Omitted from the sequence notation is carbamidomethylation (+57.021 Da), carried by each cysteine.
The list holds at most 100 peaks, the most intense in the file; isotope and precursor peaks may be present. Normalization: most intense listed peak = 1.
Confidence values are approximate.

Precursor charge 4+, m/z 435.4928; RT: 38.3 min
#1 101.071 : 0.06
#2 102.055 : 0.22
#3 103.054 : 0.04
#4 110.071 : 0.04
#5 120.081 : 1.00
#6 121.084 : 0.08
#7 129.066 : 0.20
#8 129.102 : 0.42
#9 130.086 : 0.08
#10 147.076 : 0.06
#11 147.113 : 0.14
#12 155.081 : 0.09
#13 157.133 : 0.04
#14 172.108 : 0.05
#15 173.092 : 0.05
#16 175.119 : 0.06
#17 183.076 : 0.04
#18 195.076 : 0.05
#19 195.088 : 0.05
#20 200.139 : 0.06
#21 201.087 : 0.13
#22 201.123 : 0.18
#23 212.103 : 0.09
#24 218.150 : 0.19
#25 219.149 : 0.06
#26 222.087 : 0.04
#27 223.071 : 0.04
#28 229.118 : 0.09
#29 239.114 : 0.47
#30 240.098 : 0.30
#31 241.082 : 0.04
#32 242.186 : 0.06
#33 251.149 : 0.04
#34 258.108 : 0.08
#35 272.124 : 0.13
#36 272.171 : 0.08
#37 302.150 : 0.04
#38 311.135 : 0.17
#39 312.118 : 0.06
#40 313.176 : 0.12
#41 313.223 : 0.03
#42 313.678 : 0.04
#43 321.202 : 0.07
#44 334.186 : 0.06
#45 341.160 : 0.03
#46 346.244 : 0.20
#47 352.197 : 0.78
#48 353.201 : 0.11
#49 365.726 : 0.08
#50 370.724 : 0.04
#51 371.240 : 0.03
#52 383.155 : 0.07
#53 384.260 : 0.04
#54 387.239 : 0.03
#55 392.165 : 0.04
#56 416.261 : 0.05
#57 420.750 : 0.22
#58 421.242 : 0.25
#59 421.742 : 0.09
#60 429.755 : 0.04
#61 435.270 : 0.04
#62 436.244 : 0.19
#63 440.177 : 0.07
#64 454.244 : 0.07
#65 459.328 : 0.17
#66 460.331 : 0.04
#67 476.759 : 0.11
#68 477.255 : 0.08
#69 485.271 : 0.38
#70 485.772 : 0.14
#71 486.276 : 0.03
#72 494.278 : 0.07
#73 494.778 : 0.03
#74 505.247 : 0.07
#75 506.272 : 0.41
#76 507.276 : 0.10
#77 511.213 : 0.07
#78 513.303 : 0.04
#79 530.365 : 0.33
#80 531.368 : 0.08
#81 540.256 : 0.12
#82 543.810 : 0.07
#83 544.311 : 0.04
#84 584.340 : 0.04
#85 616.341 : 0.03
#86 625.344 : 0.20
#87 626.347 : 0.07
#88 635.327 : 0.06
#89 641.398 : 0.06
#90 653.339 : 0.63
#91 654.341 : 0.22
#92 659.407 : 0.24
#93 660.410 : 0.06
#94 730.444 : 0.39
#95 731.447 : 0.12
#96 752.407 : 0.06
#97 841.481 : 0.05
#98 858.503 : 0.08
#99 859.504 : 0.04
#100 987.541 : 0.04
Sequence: THLPGFVEQAEALKAK (confidence 0.99)
Chemical formula: C79H127N21O23 | Monoisotopic mass: 1737.9414 Da | Bond coverage: 13 of 15 | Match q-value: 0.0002 | Source protein: Peroxiredoxin-5, mitochondrial (PRDX5, P30044)
Annotated peaks: 147.11 -> y1 +K, 218.15 -> y2 +A, 346.24 -> y3 +K, 459.33 -> y4 +L, 530.37 -> y5 +A, 659.41 -> y6 +E, 730.44 -> y7 +A, 365.73 -> y7^2, 858.50 -> y8 +Q, 429.76 -> y8^2, 987.54 -> y9 +E, 494.28 -> y9^2, 543.81 -> y10^2 +V, 239.11 -> b2 +TH, 352.20 -> b3 +L, 506.27 -> b5 +PG, 653.34 -> b6 +F, 752.41 -> b7 +V, 129.10 -> y1-H2O, 130.09 -> y1-NH3, 200.14 -> y2-H2O, 201.12 -> y2-NH3, 641.40 -> y6-H2O, 321.20 -> y6-H2O^2, 841.48 -> y8-NH3, 420.75 -> y8-H2O^2, 421.24 -> y8-NH3^2, 485.27 -> y9-H2O^2, 334.19 -> b3-H2O, 635.33 -> b6-H2O, 625.34 -> a6, 155.08 -> PG internal, 173.09 -> AE-CO internal, 183.08 -> AE-H2O internal, 201.09 -> AE internal, 229.12 -> VE internal, 240.10 -> EQ-H2O internal, 242.19 -> LK internal, 251.15 -> HL internal, 258.11 -> EQ internal, 272.12 -> AEA internal, 302.15 -> PGF internal, 313.22 -> ALK internal, 384.26 -> ALKA internal, 101.07 -> imm(Q), 102.06 -> imm(E), 110.07 -> imm(H), 120.08 -> imm(F), 121.08 -> imm(F) iso1, 353.20 -> b3 iso1, 421.74 -> y8-NH3^2 iso1, 460.33 -> y4 iso1, 485.77 -> y9-H2O^2 iso1, 486.28 -> y9-H2O^2 iso2, 494.78 -> y9^2 iso1, 507.28 -> b5 iso1, 531.37 -> y5 iso1, 544.31 -> y10^2 iso1, 626.35 -> a6 iso1, 654.34 -> b6 iso1, 660.41 -> y6 iso1, 731.45 -> y7 iso1, 859.50 -> y8 iso1

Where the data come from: organism=Homo sapiens. Conditions of this sample: material: right atrium biopsy; clinical group: mitral valve regurgitation; fraction: 11. The sample was digested using trypsin. Instrument: Q Exactive, HCD.